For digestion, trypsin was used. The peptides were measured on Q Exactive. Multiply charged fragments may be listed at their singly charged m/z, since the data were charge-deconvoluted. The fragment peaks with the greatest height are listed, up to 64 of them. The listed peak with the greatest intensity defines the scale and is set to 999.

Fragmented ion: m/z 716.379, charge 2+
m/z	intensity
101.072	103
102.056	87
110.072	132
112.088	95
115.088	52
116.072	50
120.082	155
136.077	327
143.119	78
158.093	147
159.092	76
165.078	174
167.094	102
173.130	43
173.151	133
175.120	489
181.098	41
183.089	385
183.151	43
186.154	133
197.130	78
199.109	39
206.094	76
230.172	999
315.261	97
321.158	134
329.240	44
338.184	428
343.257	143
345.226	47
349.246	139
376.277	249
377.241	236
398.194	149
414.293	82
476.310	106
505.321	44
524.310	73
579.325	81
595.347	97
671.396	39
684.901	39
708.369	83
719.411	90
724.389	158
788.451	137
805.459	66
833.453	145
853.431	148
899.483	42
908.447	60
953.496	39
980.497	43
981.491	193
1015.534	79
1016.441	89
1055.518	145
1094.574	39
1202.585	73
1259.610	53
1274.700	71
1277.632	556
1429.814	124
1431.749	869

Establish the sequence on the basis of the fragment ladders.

At charge 2+, a precursor m/z of 716.379 gives a neutral mass of 1430.743 Da.

y ions, from the C-terminus, starting at water plus a proton (19.018):
y1 175.120: +156.102 = R
y2 338.184: +163.064 = Y
y4 579.325: +241.141 = a gap (could be L/I + Q, in either order)
y5 708.369: +129.044 = E
y7 908.447: +200.078 = a gap (could be A + E, in either order)
y8 1055.518: +147.071 = F
Difference between MH+ and the last y ion: 376.23 = F with the terminal +229.16

b series read N-terminus first; origin at a proton (1.007):
b1 377.241: +376.234 = F with the terminal +229.16
b2 524.310: +147.069 = F
b3 595.347: +71.037 = A
b4 724.389: +129.042 = E
b5 853.431: +129.042 = E
b6 981.491: +128.060 = Q
b7 1094.574: +113.083 = L/I
Last b ion to MH+ minus water: 319.17 = a gap (could be R + Y, in either order)

[TMT6plex]-FFAEEQIYR is the matched peptide, and its calculated mass is 1430.740 Da. Telling L from I takes more than these masses.

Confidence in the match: confident, 99%
Explained peaks: immonium Q (101.072) | immonium E (102.056) | immonium R-NH3 (112.088) | immonium F (120.082) | immonium Y (136.077) | y1-NH3 (158.093) | y1 (175.120) | cleaved tag (230.172) | y2-NH3 (321.158) | y2 (338.184) | a1 (349.246) | b1 (377.241) | b2 (524.310) | y4 (579.325) | b3 (595.347) | y5 (708.369) | b4 (724.389) | b5 (853.431) | y7 (908.447) | a6 (953.496) | b6 (981.491) | y8 (1055.518) | b7 (1094.574) | prec (1431.749)